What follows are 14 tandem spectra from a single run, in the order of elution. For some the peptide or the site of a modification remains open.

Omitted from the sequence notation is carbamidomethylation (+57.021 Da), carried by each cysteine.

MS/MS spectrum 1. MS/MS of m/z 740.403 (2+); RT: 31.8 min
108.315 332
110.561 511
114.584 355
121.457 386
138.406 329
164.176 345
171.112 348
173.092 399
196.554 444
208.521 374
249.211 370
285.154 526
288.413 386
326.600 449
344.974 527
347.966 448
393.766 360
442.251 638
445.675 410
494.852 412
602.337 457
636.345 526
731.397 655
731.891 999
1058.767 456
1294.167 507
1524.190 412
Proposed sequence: GINLTHIESRPSR (0.90)
Species: Sparus aurata
Precursor neutral mass: 1478.791 Da
Residues whose order the peaks leave open: G1-I2, L4-H6, I7-E8, S9-R13
Matched peaks: 602.337 y5 | 171.112 b2 | 285.154 b3 | 636.345 b6 | 731.397 prec-H2O(2+) | 731.891 prec-NH3(2+)

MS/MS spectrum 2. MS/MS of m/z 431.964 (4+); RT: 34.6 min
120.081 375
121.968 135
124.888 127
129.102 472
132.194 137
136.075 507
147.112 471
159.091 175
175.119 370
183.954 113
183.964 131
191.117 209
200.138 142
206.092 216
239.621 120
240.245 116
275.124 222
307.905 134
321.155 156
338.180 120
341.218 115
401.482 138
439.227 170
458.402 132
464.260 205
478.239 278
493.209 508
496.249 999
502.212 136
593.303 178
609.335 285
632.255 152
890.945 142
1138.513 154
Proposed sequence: EEIHHNQDLIGTYR (0.90)
Species: Sparus aurata
Precursor neutral mass: 1723.827 Da
Residues whose order the peaks leave open: E1-D8
Matched peaks: 175.119 y1 | 338.180 y2 | 439.227 y3 | 496.249 y4 | 609.335 y5 | 502.212 b8(2+) | 321.155 y2-NH3 | 478.239 y4-H2O | 239.621 y4-H2O(2+) | 493.209 b8-H2O(2+) | 275.124 HH internal | 136.075 imm(Y)

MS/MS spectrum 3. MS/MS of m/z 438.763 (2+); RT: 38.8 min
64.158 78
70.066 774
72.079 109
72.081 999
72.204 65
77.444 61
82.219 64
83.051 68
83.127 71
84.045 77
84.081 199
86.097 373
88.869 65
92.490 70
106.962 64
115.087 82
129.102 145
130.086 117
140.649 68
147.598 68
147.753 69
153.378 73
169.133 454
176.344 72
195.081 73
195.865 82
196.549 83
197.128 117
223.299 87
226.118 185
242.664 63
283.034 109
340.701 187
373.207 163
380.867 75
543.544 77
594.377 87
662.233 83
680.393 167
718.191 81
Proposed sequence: VPEYIKK (0.35) or anything else (0.65)
Precursor neutral mass: 875.511 Da
Matched peaks: 680.393 y5 | 340.701 y5(2+) | 197.128 b2 | 129.102 y1-H2O | 130.086 y1-NH3 | 169.133 a2 | 70.066 imm(P) | 72.081 imm(V) | 84.045 imm(E-H2O) | 84.081 imm(K-NH3) | 86.097 imm(L/I)

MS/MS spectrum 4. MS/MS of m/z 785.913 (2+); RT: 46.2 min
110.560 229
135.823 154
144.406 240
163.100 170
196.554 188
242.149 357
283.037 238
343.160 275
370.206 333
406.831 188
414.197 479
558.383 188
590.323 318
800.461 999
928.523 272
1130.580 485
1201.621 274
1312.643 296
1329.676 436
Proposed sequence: AGLQGGSQSTPNTPKK (0.60) or anything else (0.40)
Precursor neutral mass: 1569.811 Da
Matched peaks: 1201.621 y12 | 1329.676 y13 | 242.149 b3 | 370.206 b4 | 1312.643 y13-NH3 | 414.197 QSTP internal

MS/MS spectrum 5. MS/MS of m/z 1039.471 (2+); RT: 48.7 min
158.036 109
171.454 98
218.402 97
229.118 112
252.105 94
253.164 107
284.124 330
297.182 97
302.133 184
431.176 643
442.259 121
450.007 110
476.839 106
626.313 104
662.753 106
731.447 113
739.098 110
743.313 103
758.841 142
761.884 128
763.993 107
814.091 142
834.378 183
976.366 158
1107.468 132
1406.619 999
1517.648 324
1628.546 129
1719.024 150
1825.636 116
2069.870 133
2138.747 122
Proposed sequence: DSVEIQPTTGTDCQDVANK (0.90)
Species: Sparus aurata
Precursor neutral mass: 2076.927 Da
Residues whose order the peaks leave open: D1-V3, I5-Q6, P7-T9, G10-D12, C13-K19
Matched peaks: 834.378 y7 | 1107.468 y10 | 1406.619 y13 | 302.133 b3 | 431.176 b4 | 1517.648 y14-NH3 | 758.841 y14-H2O(2+) | 284.124 b3-H2O | 229.118 VE internal

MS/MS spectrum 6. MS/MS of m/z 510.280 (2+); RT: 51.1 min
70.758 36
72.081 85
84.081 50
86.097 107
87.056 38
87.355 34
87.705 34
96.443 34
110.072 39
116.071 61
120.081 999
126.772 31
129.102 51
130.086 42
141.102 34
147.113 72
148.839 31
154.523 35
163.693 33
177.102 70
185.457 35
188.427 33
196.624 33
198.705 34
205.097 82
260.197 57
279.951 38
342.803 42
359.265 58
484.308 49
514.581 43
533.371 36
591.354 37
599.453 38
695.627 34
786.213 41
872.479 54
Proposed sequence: FGGGNVEVLK (0.99)
Species: Sparus aurata
Precursor neutral mass: 1018.545 Da
Residues whose order the peaks leave open: G3-E7
Matched peaks: 147.113 y1 | 260.197 y2 | 359.265 y3 | 872.479 y9 | 205.097 b2 | 129.102 y1-H2O | 130.086 y1-NH3 | 177.102 a2 | 72.081 imm(V) | 84.081 imm(K-NH3) | 86.097 imm(L/I) | 87.056 imm(N) | 120.081 imm(F)

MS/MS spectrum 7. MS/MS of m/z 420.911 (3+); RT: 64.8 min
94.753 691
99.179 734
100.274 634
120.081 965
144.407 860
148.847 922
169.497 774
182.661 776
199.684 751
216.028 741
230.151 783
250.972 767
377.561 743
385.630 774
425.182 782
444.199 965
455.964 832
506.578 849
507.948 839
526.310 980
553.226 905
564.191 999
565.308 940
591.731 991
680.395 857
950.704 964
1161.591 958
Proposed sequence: GRVVNVASVFGR (0.60) or anything else (0.40)
Precursor neutral mass: 1259.711 Da
Matched peaks: 565.308 y5 | 526.310 b5 | 120.081 imm(F)

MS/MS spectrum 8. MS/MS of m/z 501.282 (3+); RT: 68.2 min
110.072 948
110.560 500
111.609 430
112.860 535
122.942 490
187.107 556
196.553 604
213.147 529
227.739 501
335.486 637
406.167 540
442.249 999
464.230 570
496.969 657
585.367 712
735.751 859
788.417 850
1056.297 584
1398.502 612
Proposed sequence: SLCRLRPVFEPK (0.60) or anything else (0.40)
Precursor neutral mass: 1500.824 Da
Matched peaks: 187.107 y3(2+) | 442.249 b7(2+)

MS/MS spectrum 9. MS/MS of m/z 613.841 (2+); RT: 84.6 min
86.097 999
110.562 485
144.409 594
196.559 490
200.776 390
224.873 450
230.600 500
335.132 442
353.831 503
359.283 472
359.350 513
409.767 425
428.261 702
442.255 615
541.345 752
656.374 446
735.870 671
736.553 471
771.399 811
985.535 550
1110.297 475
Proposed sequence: LQVISTSDHVK (0.60) or anything else (0.40)
Precursor neutral mass: 1225.667 Da
Matched peaks: 985.535 y9 | 541.345 b5 | 86.097 imm(L/I)

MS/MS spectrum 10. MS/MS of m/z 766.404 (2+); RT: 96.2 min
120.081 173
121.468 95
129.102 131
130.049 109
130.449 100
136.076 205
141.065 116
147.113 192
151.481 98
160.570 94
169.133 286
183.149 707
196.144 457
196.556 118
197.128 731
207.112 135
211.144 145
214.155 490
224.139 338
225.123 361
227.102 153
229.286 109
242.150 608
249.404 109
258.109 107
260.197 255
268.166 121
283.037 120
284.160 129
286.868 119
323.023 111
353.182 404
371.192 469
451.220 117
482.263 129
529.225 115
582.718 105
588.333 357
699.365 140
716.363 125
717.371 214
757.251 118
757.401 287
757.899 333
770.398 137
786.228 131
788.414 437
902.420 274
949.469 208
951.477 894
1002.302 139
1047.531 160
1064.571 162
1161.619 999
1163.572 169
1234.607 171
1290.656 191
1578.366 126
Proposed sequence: QLEPIYAEAAGELK (0.99)
Species: Sparus aurata
Precursor neutral mass: 1530.793 Da
Residues whose order the peaks leave open: Q1-L2, A9-E12
Matched peaks: 147.113 y1 | 260.197 y2 | 588.333 y6 | 717.371 y7 | 788.414 y8 | 951.477 y9 | 1064.571 y10 | 1161.619 y11 | 1290.656 y12 | 242.150 b2 | 371.192 b3 | 129.102 y1-H2O | 699.365 y7-H2O | 770.398 y8-H2O | 1047.531 y10-NH3 | 224.139 b2-H2O | 225.123 b2-NH3 | 353.182 b3-H2O | 451.220 b4-NH3 | 214.155 a2 | 757.401 prec-H2O(2+) | 183.149 PI-CO internal | 211.144 PI internal | 227.102 EP internal | 258.109 AGE internal | 136.076 imm(Y) | 757.899 prec-H2O(2+) iso1

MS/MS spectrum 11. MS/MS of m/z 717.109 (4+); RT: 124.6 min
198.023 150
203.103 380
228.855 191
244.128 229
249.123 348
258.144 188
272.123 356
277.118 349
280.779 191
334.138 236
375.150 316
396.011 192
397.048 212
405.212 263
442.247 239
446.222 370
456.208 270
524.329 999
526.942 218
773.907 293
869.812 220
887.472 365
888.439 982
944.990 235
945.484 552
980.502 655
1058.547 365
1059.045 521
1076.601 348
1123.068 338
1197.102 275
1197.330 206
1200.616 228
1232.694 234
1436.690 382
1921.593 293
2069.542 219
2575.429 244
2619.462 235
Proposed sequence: TTDGVFEGVAIGGDRYPGSVFTDHVLR (0.90)
Species: Sparus aurata
Precursor neutral mass: 2864.407 Da
Residues whose order the peaks leave open: D3-G4, V5-F6, G8-V9, G12-D14, R15-V20, F21-D23, H24-R27
Matched peaks: 524.329 y4 | 887.472 y7 | 773.907 y13(2+) | 888.439 y16(2+) | 944.990 y17(2+) | 980.502 y18(2+) | 1058.547 y20(2+) | 1123.068 y21(2+) | 203.103 b2 | 375.150 b4 | 456.208 b5-H2O | 244.128 GSV internal | 249.123 FT internal | 272.123 DGV internal | 277.118 FE internal | 334.138 FEG internal | 1059.045 y20(2+) iso1

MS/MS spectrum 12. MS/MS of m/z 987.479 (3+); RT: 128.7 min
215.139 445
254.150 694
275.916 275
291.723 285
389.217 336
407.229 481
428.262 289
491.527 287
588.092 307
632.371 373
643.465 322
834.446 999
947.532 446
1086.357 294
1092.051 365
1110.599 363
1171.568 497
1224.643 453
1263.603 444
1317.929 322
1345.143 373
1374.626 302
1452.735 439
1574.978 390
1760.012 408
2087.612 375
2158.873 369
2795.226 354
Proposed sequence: LTGYGQSGSYASAAGHDINYLAMSGLLSR (0.90)
Species: Sparus aurata
Precursor neutral mass: 2959.415 Da
Residues whose order the peaks leave open: L1-T2, G5-H16, D17-I18, A22-M23, S24-R29
Matched peaks: 632.371 y6 | 834.446 y8 | 947.532 y9 | 1110.599 y10 | 1224.643 y11 | 1452.735 y13 | 1263.603 y25(2+) | 1345.143 y26(2+) | 215.139 b2 | 254.150 b3-H2O

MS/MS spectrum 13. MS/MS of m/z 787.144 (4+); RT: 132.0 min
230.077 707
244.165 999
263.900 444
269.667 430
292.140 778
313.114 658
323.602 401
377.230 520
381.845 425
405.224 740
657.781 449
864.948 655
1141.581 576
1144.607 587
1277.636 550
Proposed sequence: DNTEPGHIPGSVNVPFHSFLSQSGHFLPK (0.60) or anything else (0.40)
Precursor neutral mass: 3144.547 Da
Matched peaks: 244.165 y2 | 864.948 y15(2+) | 1141.581 y21(2+) | 230.077 b2 | 313.114 b3-H2O | 292.140 PGH internal | 405.224 PGHI internal

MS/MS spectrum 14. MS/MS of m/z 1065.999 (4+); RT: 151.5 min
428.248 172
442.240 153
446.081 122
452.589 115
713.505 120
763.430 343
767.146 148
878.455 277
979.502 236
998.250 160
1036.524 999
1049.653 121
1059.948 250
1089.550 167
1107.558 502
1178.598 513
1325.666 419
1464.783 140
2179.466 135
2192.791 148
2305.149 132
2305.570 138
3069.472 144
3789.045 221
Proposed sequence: QNLEESEVTNSYFHDDNLMETVLNLFAAGTDTTATTLR (0.60) or anything else (0.40)
Precursor neutral mass: 4259.967 Da
Matched peaks: 763.430 y7 | 878.455 y8 | 979.502 y9 | 1036.524 y10 | 1107.558 y11 | 1178.598 y12 | 1325.666 y13 | 1089.550 y11-H2O | 1059.948 b18-NH3(2+) | 428.248 TVLN internal

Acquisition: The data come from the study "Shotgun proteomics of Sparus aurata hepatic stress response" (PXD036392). The sample derives from Sparus aurata. Liver proteins extracted in urea/thiourea/CHAPS, cleaned up, SP3 digestion with Trypsin/LysC; 500 ng peptides on nanoLC (50 cm C18 EASY-Spray) coupled to Q Exactive, positive-mode DDA top-10 HCD, label-free. The sample: material: liver; trial: overcrowding; time: 54 days. Protein digestion was performed with trypsin. Source instrument: Q Exactive.